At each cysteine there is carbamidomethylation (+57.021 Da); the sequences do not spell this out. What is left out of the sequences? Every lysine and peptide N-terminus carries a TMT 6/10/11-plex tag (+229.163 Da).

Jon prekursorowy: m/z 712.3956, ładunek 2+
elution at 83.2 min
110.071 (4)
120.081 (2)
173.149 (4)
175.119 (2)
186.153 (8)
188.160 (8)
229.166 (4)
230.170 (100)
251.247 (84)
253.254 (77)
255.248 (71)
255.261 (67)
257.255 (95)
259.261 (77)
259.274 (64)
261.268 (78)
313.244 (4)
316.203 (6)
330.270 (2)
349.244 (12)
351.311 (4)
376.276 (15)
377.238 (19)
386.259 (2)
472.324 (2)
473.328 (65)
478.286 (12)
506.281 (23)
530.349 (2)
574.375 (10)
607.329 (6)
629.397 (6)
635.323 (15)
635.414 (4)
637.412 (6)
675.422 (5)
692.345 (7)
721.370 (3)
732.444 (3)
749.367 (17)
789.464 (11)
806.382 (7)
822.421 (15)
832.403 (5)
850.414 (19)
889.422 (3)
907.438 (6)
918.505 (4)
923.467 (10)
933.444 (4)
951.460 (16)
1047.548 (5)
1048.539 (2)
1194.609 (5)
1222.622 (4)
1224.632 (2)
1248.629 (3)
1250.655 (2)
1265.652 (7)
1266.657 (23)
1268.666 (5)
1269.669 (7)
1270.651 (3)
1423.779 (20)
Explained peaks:
376.276  y1
473.328  y2
574.375  y3
675.422  y4
732.444  y5
789.464  y6
918.505  y7
1047.548  y8
377.238  b1
506.281  b2
635.323  b3
692.345  b4
749.367  b5
850.414  b6
951.460  b7
832.403  b6-H2O
933.444  b7-H2O
349.244  a1
478.286  a2
607.329  a3
721.370  a5
822.421  a6
923.467  a7
1423.779  precursor
120.081  imm(F)
230.170  tag ion
ID: FEEGGTTPK
Chance of being right: 99%
Alternative assignments: none
Formula: C58[13C]8H104N12[15N]2O20
Monoisotopic mass: 1422.7760 Da
Precursor mass error: +0.4 ppm
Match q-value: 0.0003
From protein: GOST seven transmembrane domain-containing protein (MGAL_10B013431, A0A8B6EZM2)
Location: 468-476
Protein's organism: Mytilus galloprovincialis
Neutral mass: 1422.777 Da
Stretches of unproven order: none

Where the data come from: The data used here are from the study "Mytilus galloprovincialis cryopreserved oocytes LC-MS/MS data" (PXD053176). The specimen is from Mytilus galloprovincialis. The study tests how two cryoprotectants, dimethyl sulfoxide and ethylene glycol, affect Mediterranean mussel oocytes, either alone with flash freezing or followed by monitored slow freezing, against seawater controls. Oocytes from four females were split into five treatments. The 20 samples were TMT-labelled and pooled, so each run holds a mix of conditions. Experimental condition: material: oocytes; multiplexed conditions: seawater control, DMSO 1.5 M, ethylene glycol 1.5 M, each cryoprotectant with flash freezing or monitored slow freezing; fraction: 3. enzyme=trypsin. Instrument for these spectra: LTQ Orbitrap Elite.